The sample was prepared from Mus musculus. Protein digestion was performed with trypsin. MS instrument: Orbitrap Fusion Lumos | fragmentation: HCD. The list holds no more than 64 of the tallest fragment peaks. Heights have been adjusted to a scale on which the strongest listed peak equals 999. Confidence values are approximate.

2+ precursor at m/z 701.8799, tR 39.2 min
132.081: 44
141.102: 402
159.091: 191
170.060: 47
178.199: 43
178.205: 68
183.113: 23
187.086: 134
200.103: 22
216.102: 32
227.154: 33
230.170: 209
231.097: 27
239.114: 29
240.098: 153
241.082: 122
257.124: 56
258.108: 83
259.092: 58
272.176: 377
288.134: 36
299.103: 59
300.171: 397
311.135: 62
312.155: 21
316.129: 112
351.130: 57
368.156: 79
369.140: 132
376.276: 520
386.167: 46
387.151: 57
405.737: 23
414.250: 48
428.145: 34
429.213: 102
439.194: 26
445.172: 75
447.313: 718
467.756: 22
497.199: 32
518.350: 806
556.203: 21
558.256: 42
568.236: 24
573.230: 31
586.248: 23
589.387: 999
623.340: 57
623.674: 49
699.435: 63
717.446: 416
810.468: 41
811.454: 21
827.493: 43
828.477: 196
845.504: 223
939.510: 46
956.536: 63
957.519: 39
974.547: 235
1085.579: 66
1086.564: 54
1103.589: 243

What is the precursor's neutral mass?
Neutral mass = 2 × (m/z − 1.00728) = 1401.745 Da.

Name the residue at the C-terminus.
Lysine, i.e. K.

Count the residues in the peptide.
It has 10 residues.

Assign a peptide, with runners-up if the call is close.
LWEEQQAAAK[TMT6plex] (0.99)

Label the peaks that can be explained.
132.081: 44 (?)
141.102: 402 (?)
159.091: 191 (Imm-W)
170.060: 47 (?)
178.199: 43 (?)
178.205: 68 (?)
183.113: 23 (?)
187.086: 134 (?)
200.103: 22 (int QA)
216.102: 32 (?)
227.154: 33 (?)
230.170: 209 (whole tag)
231.097: 27 (int EE-CO)
239.114: 29 (?)
240.098: 153 (int EQ-H2O)
241.082: 122 (int EE-H2O)
257.124: 56 (int QQ)
258.108: 83 (int EQ)
259.092: 58 (int EE)
272.176: 377 (a_2)
288.134: 36 (int WE-CO)
299.103: 59 (?)
300.171: 397 (b_2)
311.135: 62 (?)
312.155: 21 (?)
316.129: 112 (int WE)
351.130: 57 (?)
368.156: 79 (int EQQ-H2O)
369.140: 132 (int EEQ-H2O)
376.276: 520 (y_1)
386.167: 46 (int EQQ)
387.151: 57 (int EEQ)
405.737: 23 (?)
414.250: 48 (?)
428.145: 34 (?)
429.213: 102 (b_3)
439.194: 26 (?)
445.172: 75 (int WEE)
447.313: 718 (y_2)
467.756: 22 (?)
497.199: 32 (?)
518.350: 806 (y_3)
556.203: 21 (?)
558.256: 42 (b_4)
568.236: 24 (?)
573.230: 31 (int WEEQ)
586.248: 23 (?)
589.387: 999 (y_4)
623.340: 57 (?)
623.674: 49 (?)
699.435: 63 (?)
717.446: 416 (y_5)
810.468: 41 (?)
811.454: 21 (?)
827.493: 43 (?)
828.477: 196 (y_6-NH3)
845.504: 223 (y_6)
939.510: 46 (?)
956.536: 63 (y_7-H2O)
957.519: 39 (y_7-NH3)
974.547: 235 (y_7)
1085.579: 66 (y_8-H2O)
1086.564: 54 (y_8-NH3)
1103.589: 243 (y_8)

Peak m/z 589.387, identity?
Peak m/z 589.387 -> y_4: the last 4 residues (AAAK), charge 1+.